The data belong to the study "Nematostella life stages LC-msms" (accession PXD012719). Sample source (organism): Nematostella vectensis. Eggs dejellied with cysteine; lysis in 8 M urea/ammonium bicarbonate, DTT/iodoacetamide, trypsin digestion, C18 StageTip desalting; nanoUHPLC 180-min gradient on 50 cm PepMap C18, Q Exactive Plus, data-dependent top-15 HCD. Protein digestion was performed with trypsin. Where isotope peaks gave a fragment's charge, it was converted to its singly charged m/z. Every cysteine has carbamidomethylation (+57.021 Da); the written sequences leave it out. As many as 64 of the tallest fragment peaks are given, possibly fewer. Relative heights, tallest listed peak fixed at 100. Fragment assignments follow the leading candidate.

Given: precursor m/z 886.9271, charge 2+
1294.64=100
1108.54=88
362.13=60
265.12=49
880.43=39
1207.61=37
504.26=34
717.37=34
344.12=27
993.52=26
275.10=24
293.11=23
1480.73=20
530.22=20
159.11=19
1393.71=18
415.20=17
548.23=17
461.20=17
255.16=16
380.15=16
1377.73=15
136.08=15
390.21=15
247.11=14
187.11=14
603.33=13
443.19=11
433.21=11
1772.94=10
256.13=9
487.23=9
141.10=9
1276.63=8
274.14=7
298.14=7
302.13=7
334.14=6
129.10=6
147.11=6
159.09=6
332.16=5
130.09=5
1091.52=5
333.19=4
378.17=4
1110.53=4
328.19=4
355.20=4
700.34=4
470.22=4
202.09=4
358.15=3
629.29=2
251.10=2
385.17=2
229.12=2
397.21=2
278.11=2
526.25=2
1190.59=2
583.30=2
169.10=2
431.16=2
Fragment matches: 147.11 y1 +K; 333.19 y2 +W; 390.21 y3 +G; 504.26 y4 +N; 603.33 y5 +V; 717.37 y6 +N; 880.43 y7 +Y; 993.52 y8 +L; 1108.54 y9 +D; 1207.61 y10 +V; 1294.64 y11 +S; 1393.71 y12 +V; 1480.73 y13 +S; 293.11 b2 +EY; 380.15 b3 +S; 129.10 y1-18; 130.09 y1-17; 487.23 y4-17; 700.34 y6-17; 1091.52 y9-17; 1190.59 y10-17; 1276.63 y11-18; 275.10 b2-18; 362.13 b3-18; 461.20 b4-18; 548.23 b5-18; 265.12 a2; 159.11 int SV-28; 169.10 int SV-18; 187.11 int SV; 229.12 int DL; 251.10 int YS; 256.13 int SVS-18; 274.14 int SVS; 278.11 int YN; 302.13 int SVD; 328.19 int VDL; 358.15 int NGW; 136.08 immonium Y; 159.09 immonium W
Interpretation: EYSVSVDLYNVNGWK
Match probability: 99%
Chemical formula: C81H117N19O26 | Calculated mass: 1771.8417 Da | Precursor error: -1.2 ppm | Share of listed intensity explained: 79% | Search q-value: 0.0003 | Organism: Nematostella vectensis | Neutral mass: 1771.840 Da